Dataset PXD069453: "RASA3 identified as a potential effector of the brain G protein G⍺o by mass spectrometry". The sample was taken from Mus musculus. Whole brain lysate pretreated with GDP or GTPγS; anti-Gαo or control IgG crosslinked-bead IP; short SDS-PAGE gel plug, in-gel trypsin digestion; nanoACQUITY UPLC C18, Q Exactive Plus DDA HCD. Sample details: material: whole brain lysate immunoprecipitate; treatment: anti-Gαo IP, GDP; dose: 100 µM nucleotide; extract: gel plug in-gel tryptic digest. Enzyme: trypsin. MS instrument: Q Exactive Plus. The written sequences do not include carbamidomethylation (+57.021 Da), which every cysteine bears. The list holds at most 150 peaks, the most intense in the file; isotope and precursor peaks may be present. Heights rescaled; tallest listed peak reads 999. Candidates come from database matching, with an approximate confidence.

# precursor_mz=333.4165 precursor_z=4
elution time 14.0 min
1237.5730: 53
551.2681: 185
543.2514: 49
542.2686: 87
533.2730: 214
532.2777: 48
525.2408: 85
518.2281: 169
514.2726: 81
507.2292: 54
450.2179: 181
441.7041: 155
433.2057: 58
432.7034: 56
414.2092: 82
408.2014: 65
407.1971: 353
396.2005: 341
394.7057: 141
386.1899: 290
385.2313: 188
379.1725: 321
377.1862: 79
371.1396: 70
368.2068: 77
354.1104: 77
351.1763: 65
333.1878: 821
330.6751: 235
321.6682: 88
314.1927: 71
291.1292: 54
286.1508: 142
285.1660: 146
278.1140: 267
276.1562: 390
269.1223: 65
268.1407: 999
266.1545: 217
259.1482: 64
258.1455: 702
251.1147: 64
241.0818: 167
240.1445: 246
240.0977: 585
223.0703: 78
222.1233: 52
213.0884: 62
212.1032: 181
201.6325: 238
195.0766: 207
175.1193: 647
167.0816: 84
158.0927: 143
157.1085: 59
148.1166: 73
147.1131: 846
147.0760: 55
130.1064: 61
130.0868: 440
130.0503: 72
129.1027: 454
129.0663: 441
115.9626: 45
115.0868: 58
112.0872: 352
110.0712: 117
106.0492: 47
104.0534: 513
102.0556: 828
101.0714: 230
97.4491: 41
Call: ERQEQEEARR (prob. 0.99)
PTMs: none | Mass error: -1.2 ppm | Intensity explained: 38% | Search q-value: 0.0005 | Organism: Mus musculus | Precursor neutral mass: 1329.637 Da
Ions assigned:
- immonium Q, 101.0714
- a1, 102.0556
- immonium R-17, 112.0872
- y1-18, 157.1085
- y1-17, 158.0927
- y1, 175.1193
- y3^2, 201.6325
- y4^2, 266.1545
- b2-18, 268.1407
- b2-17, 269.1223
- b2, 286.1508
- y2-17, 314.1927
- y5-18^2, 321.6682
- y5^2, 330.6751
- y3-17, 385.2313
- b9^3, 386.1899
- y6^2, 394.7057
- b3-18, 396.2005
- b3, 414.2092
- y7-18^2, 450.2179
- y4-17, 514.2726
- b4-18, 525.2408
- int(RQEQ), 542.2686
- b4, 543.2514